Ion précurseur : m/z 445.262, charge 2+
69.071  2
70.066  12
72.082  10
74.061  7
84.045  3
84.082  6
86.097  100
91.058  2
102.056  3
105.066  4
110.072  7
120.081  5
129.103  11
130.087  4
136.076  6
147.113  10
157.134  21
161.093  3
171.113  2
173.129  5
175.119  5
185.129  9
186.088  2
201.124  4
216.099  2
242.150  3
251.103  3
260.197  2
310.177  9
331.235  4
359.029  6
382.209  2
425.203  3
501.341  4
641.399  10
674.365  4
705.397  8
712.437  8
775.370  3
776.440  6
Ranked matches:
- LAGM[Oxidation]GLALK, probability 0.99
Modified residues: oxidation on M4; Explained intensity: 66%; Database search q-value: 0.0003; Neutral mass: 888.509 Da
Peaks accounted for:
imm. K-NH3: 84.082
imm. L/I: 86.097
y1-H2O: 129.103
y1-NH3: 130.087
y1: 147.113
a2: 157.134
internal-GL: 171.113
b2: 185.129
b3: 242.150
y2: 260.197
y3: 331.235
b5-CH4SO: 382.209
y5: 501.341
y7-CH4SO: 641.399
y7: 705.397
y8-CH4SO: 712.437
y8: 776.440

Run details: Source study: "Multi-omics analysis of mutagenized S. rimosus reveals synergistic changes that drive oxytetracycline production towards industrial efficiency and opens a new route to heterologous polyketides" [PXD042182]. Taxonomy: Streptomyces rimosus subsp. rimosus. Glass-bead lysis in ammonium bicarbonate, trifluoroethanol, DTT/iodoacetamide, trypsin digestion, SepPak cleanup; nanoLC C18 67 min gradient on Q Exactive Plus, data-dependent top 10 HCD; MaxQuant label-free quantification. Recorded for this sample: material: cells. Digestion protease: trypsin. Multiply charged fragments may be listed at their singly charged m/z, since the data were charge-deconvoluted.